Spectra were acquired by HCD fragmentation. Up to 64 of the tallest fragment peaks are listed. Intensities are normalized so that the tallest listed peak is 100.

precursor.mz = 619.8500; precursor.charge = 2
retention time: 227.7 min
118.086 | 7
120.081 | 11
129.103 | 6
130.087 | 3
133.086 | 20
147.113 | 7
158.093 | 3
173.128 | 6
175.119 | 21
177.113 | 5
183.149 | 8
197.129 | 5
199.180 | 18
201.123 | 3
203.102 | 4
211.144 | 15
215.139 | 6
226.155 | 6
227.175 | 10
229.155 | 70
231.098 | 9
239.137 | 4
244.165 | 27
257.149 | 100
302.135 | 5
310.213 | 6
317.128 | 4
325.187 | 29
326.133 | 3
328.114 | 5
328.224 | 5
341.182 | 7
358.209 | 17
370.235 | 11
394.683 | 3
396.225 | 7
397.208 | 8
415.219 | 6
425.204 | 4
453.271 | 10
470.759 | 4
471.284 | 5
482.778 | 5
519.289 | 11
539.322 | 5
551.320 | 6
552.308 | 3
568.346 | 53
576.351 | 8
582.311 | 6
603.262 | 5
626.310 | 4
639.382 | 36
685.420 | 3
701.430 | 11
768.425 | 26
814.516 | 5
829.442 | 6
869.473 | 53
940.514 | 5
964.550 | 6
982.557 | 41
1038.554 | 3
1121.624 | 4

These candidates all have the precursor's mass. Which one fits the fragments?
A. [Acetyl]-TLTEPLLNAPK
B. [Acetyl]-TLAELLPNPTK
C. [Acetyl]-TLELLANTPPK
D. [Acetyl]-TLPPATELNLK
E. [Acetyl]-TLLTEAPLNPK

Candidate E, [Acetyl]-TLLTEAPLNPK.

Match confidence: highly likely, 90%
Ions assigned:
y1: 147.11
y2: 244.17
y3: 358.21
y5: 568.35
y6: 639.38
y8: 869.47
y9: 982.56
b2: 257.15
b3: 370.24
b4: 471.28
y1-H2O: 129.10
y1-NH3: 130.09
y2-H2O: 226.16
y3-NH3: 341.18
y5-NH3: 551.32
y9-H2O: 964.55
y9-H2O 2+: 482.78
y10-H2O 2+: 539.32
b2-H2O: 239.14
b4-H2O: 453.27
b5-H2O: 582.31
a2: 229.16
internal PL-CO: 183.15
internal LT-H2O: 197.13
internal LL-CO: 199.18
internal TE-CO: 203.10
internal PL: 211.14
internal LT: 215.14
internal LL: 227.18
internal TE: 231.10
internal TEA: 302.14
internal LLT-H2O: 310.21
internal PLN: 325.19
internal LLT: 328.22
internal APLN: 396.23
internal LTEA: 415.22